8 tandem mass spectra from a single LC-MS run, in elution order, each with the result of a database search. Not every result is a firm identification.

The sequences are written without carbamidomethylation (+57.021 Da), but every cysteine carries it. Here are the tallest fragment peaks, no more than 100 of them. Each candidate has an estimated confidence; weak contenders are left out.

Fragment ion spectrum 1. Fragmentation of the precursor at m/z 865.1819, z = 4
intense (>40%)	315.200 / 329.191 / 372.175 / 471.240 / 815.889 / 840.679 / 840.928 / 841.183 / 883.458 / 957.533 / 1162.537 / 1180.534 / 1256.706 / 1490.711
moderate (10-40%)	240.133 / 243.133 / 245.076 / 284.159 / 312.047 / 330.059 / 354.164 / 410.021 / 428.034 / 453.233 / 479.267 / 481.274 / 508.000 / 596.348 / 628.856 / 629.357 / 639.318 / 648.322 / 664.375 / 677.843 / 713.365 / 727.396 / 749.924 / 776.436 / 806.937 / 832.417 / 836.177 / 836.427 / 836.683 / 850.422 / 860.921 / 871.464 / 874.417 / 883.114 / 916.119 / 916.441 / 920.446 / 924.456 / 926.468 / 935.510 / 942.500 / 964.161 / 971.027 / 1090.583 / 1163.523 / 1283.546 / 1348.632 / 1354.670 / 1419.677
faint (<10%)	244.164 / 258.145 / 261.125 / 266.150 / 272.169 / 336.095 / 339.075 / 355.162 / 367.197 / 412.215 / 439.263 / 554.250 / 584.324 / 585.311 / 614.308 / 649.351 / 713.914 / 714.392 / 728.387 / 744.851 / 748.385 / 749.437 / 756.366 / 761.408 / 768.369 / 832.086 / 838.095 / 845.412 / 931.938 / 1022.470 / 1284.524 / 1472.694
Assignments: 315.200 (y3), 1354.670 (y13), 677.843 (y13++), 920.446 (y18++), 243.133 (b2), 372.175 (b3), 471.240 (b4), 584.324 (b5), 713.365 (b6), 850.422 (b7), 1022.470 (b9), 1180.534 (b11), 1348.632 (b13), 1419.677 (b14), 1490.711 (b15), 874.417 (b17++), 931.938 (b18++), 481.274 (y5-H2O), 1256.706 (y13-H3PO4), 628.856 (y13-H3PO4++), 664.375 (y14-H3PO4++), 713.914 (y15-H3PO4++), 806.937 (y17-H3PO4++), 871.464 (y18-H3PO4++), 935.510 (y19-H3PO4++), 971.027 (y20-H3PO4++), 1090.583 (y23-H3PO4++), 354.164 (b3-H2O), 453.233 (b4-H2O), 832.417 (b7-H2O), 1162.537 (b11-H2O), 1472.694 (b15-H2O), 840.679 (precursor-H3PO4++++), 860.921 (precursor-NH3++++), 240.133 (APA internal), 245.076 (EN(deam) internal), 258.145 (KE internal), 266.150 (PAP internal), 336.095 (APS(ph) internal), 439.263 (PAAAK internal), 629.357 (y13-H3PO4++ isotope), 840.928 (precursor-H3PO4++++ isotope), 841.183 (precursor-H3PO4++++ 2nd isotope)
ID: EIEVLEHGDSAPAAAKEN(deam)AVAPS(ph)PVRAPAPSPAK [good]
Precursor mass error: +1.7 ppm
Neutral mass: 3456.698 Da

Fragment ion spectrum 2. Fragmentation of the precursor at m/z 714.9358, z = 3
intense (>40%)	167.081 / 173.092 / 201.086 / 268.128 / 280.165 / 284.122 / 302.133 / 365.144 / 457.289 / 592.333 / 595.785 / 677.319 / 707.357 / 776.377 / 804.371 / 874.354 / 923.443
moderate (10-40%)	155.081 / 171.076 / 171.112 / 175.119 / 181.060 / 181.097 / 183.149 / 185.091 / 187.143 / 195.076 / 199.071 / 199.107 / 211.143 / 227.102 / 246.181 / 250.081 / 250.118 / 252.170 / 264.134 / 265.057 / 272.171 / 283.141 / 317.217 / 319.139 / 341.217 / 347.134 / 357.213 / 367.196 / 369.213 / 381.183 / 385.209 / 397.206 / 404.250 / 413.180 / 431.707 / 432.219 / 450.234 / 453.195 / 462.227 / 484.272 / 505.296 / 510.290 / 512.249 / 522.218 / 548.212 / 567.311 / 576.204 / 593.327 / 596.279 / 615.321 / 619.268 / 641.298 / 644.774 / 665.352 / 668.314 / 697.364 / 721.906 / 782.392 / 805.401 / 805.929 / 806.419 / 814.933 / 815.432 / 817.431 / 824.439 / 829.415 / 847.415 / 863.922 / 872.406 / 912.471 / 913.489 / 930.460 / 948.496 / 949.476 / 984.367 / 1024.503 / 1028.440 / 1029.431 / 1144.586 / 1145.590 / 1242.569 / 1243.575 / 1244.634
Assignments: 246.181 (y2), 317.217 (y3), 404.250 (y4), 505.296 (y5), 592.333 (y6), 707.357 (y7), 874.354 (y8), 776.377 (y8-H3PO4), 923.443 (y9-H3PO4), 462.227 (y9-H3PO4++), 1024.503 (y10-H3PO4), 644.774 (y12-H3PO4++), 199.071 (b2-H2O), 576.204 (b5-H2O)
ID: ESS(ph)PLYS(ph)PTFS(ph)DSTSAVK [tentative]; alternatively ES(ph)SPLYS(ph)PTFS(ph)DSTSAVK [speculative]; alternatively ES(ph)S(ph)PLYSPTFS(ph)DSTSAVK [speculative]
Neutral mass: 2141.786 Da

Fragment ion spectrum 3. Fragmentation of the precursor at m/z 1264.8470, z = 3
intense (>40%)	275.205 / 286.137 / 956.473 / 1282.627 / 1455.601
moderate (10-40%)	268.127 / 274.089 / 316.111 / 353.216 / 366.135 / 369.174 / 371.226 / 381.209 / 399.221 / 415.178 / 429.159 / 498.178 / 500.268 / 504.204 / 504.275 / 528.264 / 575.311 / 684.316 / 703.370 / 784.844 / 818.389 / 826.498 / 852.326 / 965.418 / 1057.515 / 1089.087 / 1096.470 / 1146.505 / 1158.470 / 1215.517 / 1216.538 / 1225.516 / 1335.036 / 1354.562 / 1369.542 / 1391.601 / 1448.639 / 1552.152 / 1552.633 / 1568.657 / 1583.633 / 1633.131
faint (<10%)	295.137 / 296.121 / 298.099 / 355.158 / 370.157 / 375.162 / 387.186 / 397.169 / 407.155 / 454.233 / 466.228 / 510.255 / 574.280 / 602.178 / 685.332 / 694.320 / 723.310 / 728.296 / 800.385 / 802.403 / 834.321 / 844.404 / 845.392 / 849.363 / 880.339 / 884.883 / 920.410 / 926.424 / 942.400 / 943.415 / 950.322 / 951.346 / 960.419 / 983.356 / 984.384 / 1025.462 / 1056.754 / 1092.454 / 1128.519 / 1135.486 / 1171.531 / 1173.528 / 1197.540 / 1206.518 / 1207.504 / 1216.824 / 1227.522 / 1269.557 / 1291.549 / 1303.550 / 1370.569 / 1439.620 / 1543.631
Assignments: 275.205 (y2), 504.275 (y4), 575.311 (y5), 703.370 (y6), 818.389 (y7), 965.418 (y8), 1096.470 (y9), 1225.516 (y10), 1354.562 (y11), 1455.601 (y12), 728.296 (y12++), 1568.657 (y13), 784.844 (y13++), 849.363 (y14++), 884.883 (y15++), 1092.454 (y19++), 1335.036 (y23++), 286.137 (b3), 399.221 (b4), 528.264 (b5), 800.385 (y7-H2O), 1207.504 (y10-H2O), 1391.601 (y12-CH4SO), 1369.542 (y24-H3PO4++), 1583.633 (y28-H3PO4++), 268.127 (b3-H2O), 381.209 (b4-H2O), 510.255 (b5-H2O), 371.226 (a4), 500.268 (a5), 355.158 (PQE internal), 429.159 (PDTD internal)
ID: EGVIEPDTDS(ph)PQEMGDENAEITEEMM(ox)DQANDKK via the M+1 peak [good]
Neutral mass: 3791.519 Da (M+1 peak)

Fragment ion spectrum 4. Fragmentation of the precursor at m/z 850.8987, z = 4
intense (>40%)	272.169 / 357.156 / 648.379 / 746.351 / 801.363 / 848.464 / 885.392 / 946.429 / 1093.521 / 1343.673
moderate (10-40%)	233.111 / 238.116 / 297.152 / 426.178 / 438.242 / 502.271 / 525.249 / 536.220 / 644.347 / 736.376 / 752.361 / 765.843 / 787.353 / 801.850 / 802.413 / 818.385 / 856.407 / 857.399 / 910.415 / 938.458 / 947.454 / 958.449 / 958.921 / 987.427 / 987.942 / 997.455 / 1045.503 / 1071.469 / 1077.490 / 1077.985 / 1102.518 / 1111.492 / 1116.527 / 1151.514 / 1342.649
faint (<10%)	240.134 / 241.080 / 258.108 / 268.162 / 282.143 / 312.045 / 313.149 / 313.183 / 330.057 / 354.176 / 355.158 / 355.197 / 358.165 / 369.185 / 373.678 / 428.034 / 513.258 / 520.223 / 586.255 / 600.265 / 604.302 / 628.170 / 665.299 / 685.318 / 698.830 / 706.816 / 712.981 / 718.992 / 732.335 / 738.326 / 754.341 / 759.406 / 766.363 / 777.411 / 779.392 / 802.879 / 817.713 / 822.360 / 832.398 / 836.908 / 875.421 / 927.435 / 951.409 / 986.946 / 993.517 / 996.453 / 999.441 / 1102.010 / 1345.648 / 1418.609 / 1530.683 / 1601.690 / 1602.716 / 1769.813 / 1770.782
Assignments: 272.169 (y2), 536.220 (y4), 746.351 (y6), 373.678 (y6++), 946.429 (y8), 1045.503 (y9), 1116.527 (y10), 313.183 (b4), 856.407 (b8), 1530.683 (b14), 765.843 (b14++), 1601.690 (b15), 801.363 (b15++), 1769.813 (b17), 885.392 (b17++), 999.441 (b19++), 438.242 (y4-H3PO4), 648.379 (y6-H3PO4), 777.411 (y7-H3PO4), 857.399 (y7-H2O), 848.464 (y8-H3PO4), 802.413 (y16-H3PO4++), 1093.521 (b11-H3PO4), 752.361 (b15-H3PO4++), 240.134 (APA internal), 258.108 (GAE internal), 357.156 (PMQ internal), 586.255 (PMQSAA internal)
ID: LAGAEEERPGT(ph)PELAPAPMQSAAVAEPLPS(ph)PR via the M+1 peak [good]
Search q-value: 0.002
Neutral mass: 3399.566 Da (M+1 peak)

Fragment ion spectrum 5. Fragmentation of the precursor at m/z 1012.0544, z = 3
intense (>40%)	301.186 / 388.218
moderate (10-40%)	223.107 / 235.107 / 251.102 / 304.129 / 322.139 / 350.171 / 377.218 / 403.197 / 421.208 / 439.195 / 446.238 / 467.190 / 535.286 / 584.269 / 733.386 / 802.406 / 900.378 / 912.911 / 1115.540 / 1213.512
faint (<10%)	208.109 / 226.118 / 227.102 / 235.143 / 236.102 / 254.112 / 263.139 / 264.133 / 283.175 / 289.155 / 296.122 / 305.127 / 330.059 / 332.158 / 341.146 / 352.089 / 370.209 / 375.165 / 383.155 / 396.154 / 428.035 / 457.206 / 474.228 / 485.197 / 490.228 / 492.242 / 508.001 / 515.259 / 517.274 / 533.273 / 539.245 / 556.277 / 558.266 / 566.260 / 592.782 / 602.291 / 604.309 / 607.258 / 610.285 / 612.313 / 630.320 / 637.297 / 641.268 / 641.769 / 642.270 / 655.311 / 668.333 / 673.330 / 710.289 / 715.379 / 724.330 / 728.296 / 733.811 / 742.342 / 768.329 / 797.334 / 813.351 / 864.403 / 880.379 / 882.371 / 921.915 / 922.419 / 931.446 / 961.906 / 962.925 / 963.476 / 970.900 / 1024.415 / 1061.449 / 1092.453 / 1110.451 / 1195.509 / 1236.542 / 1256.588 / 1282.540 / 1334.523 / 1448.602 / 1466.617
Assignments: 301.186 (y3), 388.218 (y4), 535.286 (y5), 733.386 (y7), 900.378 (y8), 1213.512 (y11), 607.258 (y11++), 235.107 (b2), 322.139 (b3), 485.197 (b4), 584.269 (b5), 655.311 (b6), 742.342 (b7), 283.175 (y3-H2O), 370.209 (y4-H2O), 517.274 (y5-H2O), 715.379 (y7-H2O), 802.406 (y8-H3PO4), 882.371 (y8-H2O), 931.446 (y9-H3PO4), 1115.540 (y11-H3PO4), 1195.509 (y11-H2O), 558.266 (y11-H3PO4++), 1282.540 (y12-H3PO4), 641.769 (y12-H3PO4++), 1466.617 (y14-H3PO4), 733.811 (y14-H3PO4++), 970.900 (y18-H2O++), 304.129 (b3-H2O), 467.190 (b4-H2O), 566.260 (b5-H2O), 637.297 (b6-H2O), 724.330 (b7-H2O), 457.206 (a4), 556.277 (a5), 223.107 (YS-CO internal), 235.143 (YV-CO internal), 251.102 (YS internal), 263.139 (YV internal), 332.158 (FSP internal), 350.171 (SYV internal), 352.089 (PSS(ph) internal), 421.208 (SYVA internal), 642.270 (y12-H3PO4++ isotope)
ID: AYSYVASS(ph)S(ph)PPLSPSS(ph)PSES(ph)PTFSPGK [tentative]; alternatively AYSYVASSS(ph)PPLS(ph)PS(ph)SPSES(ph)PTFSPGK [speculative]; alternatively AYSYVASS(ph)SPPLS(ph)PS(ph)SPSES(ph)PTFSPGK [speculative]
Neutral mass: 3033.141 Da

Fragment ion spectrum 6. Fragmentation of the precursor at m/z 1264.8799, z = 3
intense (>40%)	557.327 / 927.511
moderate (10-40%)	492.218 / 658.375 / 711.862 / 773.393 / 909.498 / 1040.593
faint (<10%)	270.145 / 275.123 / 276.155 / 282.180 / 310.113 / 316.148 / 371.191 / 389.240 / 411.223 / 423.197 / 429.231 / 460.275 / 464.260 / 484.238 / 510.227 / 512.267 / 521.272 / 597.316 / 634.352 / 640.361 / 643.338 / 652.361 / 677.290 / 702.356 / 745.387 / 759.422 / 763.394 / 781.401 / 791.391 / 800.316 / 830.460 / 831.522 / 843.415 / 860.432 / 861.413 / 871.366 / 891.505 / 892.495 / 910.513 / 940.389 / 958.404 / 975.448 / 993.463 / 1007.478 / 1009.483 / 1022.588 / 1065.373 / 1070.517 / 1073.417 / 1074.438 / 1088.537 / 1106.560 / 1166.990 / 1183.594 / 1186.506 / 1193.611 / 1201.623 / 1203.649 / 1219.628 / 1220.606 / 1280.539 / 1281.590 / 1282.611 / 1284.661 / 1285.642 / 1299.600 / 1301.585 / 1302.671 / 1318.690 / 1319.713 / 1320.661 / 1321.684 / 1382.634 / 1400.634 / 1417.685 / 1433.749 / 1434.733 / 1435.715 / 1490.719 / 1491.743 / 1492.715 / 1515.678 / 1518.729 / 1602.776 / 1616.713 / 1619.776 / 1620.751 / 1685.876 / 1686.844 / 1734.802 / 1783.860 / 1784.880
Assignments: 276.155 (y2), 389.240 (y3), 460.275 (y4), 557.327 (y5), 658.375 (y6), 759.422 (y7), 830.460 (y8), 927.511 (y9), 464.260 (y9++), 1040.593 (y10), 1203.649 (y11), 1318.690 (y12), 1490.719 (y14), 1619.776 (y15), 1734.802 (y16), 310.113 (b3), 423.197 (b4), 871.366 (b8), 958.404 (b9), 1073.417 (b10), 1186.506 (b11), 1299.600 (b12), 1400.634 (b13), 640.361 (y6-H2O), 909.498 (y9-H2O), 1022.588 (y10-H2O), 492.218 (b5-H3PO4), 702.356 (b7-H3PO4), 773.393 (b8-H3PO4), 860.432 (b9-H3PO4), 940.389 (b9-H2O), 975.448 (b10-H3PO4), 1088.537 (b11-H3PO4), 1201.623 (b12-H3PO4), 1281.590 (b12-H2O), 1302.671 (b13-H3PO4), 1382.634 (b13-H2O), 270.145 (PAT internal), 282.180 (PLA internal), 316.148 (SDI internal), 371.191 (PATT internal), 411.223 (PALE internal), 429.231 (SDIL internal), 484.238 (PLASD internal)
ID: GHDLS(ph)PLASDILTNTS(ph)GSMDEGDDYLPATTPALEK via the M+1 peak [tentative]; alternatively GHDLS(ph)PLASDILTNTSGS(ph)MDEGDDYLPATTPALEK via the M+1 peak [speculative]; alternatively GHDLS(ph)PLASDILTNT(ph)SGSMDEGDDYLPATTPALEK via the M+1 peak [speculative]
Neutral mass: 3791.618 Da (M+1 peak)

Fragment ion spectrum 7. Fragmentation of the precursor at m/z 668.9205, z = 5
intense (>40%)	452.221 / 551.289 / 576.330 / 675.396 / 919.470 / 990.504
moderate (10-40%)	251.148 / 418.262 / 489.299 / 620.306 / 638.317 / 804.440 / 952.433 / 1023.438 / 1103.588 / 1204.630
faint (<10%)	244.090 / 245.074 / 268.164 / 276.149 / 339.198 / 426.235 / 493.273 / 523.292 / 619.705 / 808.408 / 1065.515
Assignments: 418.262 (y4), 489.299 (y5), 576.330 (y6), 675.396 (y7), 804.440 (y8), 919.470 (y9), 990.504 (y10), 1103.588 (y11), 1204.630 (y12), 251.148 (b2), 452.221 (b4), 551.289 (b5), 276.149 (b5++), 638.317 (b6), 620.306 (b6-H2O), 952.433 (b10-H2O), 1065.515 (b11-H2O), 523.292 (a5), 245.074 (DE internal), 339.198 (PQL internal)
ID: HLSNVSSTGSIDM(ox)VDS(ph)PQLATLADEVSASLAK via the M+1 peak [speculative]; alternatively HLSNVSS(ph)TGSIDM(ox)VDSPQLATLADEVSASLAK via the M+1 peak [speculative]; alternatively HLSNVSSTGS(ph)IDM(ox)VDSPQLATLADEVSASLAK via the M+1 peak [speculative]; alternatively HLSNVSST(ph)GSIDM(ox)VDSPQLATLADEVSASLAK via the M+1 peak [speculative]
Neutral mass: 3339.566 Da (M+1 peak)

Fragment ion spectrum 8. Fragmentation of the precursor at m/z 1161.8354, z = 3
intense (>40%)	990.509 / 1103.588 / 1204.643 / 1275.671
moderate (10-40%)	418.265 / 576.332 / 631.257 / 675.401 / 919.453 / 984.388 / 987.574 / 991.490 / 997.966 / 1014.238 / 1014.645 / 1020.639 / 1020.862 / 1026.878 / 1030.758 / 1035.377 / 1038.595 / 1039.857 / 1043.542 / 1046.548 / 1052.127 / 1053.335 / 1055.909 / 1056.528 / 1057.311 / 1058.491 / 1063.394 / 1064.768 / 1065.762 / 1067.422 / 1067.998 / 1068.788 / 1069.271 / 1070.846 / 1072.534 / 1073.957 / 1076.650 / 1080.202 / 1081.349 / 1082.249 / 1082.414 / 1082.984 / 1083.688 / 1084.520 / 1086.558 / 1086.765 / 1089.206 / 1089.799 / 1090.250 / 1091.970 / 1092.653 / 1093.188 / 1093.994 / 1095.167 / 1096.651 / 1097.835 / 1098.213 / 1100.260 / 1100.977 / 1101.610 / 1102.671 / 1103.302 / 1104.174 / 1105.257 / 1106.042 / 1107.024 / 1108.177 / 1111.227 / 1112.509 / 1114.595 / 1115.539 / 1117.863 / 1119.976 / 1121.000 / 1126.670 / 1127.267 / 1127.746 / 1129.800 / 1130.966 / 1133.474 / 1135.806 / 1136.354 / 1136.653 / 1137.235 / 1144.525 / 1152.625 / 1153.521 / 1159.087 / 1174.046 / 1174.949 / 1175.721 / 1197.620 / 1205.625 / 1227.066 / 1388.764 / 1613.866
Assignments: 418.265 (y4), 576.332 (y6), 675.401 (y7), 990.509 (y10), 1103.588 (y11), 1204.643 (y12), 1275.671 (y13), 1388.764 (y14), 1613.866 (y16), 631.257 (b5), 1086.558 (y11-NH3), 1112.509 (y21-NH3++), 1039.857 (b18-NH3++)
ID: HLS(ph)NVSSTGS(ph)IDMVDS(ph)PQLATLADEVSASLAK [speculative]; alternatively HLS(ph)NVSS(ph)TGSIDMVDS(ph)PQLATLADEVSASLAK [speculative]; alternatively HLS(ph)NVS(ph)STGSIDMVDS(ph)PQLATLADEVSASLAK [speculative]; alternatively HLS(ph)NVSST(ph)GSIDMVDS(ph)PQLATLADEVSASLAK [speculative]
Neutral mass: 3482.484 Da

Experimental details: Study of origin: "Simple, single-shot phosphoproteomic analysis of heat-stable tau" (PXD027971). Species in the dataset: Macaca mulatta and Rattus norvegicus. The sample was digested using trypsin. Mass spectrometer: Q Exactive.